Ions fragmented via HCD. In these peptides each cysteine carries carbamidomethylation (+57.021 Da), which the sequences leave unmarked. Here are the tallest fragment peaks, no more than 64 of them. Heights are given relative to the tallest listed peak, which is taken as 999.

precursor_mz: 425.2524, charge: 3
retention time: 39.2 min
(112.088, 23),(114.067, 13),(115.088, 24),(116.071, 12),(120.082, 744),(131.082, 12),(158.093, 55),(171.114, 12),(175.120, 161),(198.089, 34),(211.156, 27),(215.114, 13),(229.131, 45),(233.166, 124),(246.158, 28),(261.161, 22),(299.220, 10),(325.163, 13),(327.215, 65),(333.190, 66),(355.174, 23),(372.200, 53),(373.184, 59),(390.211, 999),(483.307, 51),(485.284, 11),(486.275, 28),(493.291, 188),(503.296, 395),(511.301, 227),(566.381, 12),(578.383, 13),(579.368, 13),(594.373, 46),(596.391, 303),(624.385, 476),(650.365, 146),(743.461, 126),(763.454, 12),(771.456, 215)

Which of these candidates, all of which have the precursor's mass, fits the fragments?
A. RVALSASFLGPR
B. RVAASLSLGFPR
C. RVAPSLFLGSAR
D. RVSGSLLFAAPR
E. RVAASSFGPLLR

The answer is C. Matching b and y ions: 2 for A, 3 for B, 11 for C, 1 for D and 3 for E.

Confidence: secure, 99%
Fragment ions:
390.211 → y4
120.082 → imm F
624.385 → b6
503.296 → y5
596.391 → a6
511.301 → b5
771.456 → b7
493.291 → b5-H2O
175.120 → y1
650.365 → y6
743.461 → a7
233.166 → internal LF-CO
333.190 → y3
327.215 → b3
373.184 → y4-NH3
158.093 → y1-NH3
372.200 → y4-H2O
483.307 → a5
229.131 → y2-NH3
246.158 → y2
112.088 → imm R-NH3
261.161 → internal LF
763.454 → y7
171.114 → internal VA
485.284 → y5-H2O
299.220 → a3